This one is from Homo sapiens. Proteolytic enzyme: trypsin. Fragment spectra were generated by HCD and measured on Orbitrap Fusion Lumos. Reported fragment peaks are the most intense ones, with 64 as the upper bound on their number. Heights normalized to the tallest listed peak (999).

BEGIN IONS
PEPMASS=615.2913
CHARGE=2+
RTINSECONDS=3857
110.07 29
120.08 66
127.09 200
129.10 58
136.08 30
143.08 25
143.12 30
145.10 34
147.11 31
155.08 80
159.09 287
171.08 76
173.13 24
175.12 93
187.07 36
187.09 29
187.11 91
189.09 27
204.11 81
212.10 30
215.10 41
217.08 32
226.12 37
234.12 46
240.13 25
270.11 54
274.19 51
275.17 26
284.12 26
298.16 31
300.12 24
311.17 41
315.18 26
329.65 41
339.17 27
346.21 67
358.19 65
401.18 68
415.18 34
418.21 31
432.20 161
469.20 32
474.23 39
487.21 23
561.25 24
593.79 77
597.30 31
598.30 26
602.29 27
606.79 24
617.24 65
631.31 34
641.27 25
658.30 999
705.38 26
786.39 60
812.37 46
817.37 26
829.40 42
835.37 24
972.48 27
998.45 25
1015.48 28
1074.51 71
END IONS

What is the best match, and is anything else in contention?
DVWK(+43.01)PEPC(+57.02)R (0.90)

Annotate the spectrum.
imm. W 159.09, y1 175.12, a2 187.11, b2 215.10, y5++ 329.65, internal WK(+43.01) 358.19, b3 401.18, y3-NH3 415.18, y3 432.20, y4 561.25, y5-NH3 641.27, y5 658.30, y6-NH3 812.37, y6 829.40, y7-NH3 998.45, y7 1015.48

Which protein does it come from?
Collagen alpha-1(II) chain (COL2A1, P02458), residues 45 to 53 (shared; other genes: 1).

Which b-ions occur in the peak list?
b2 and b3.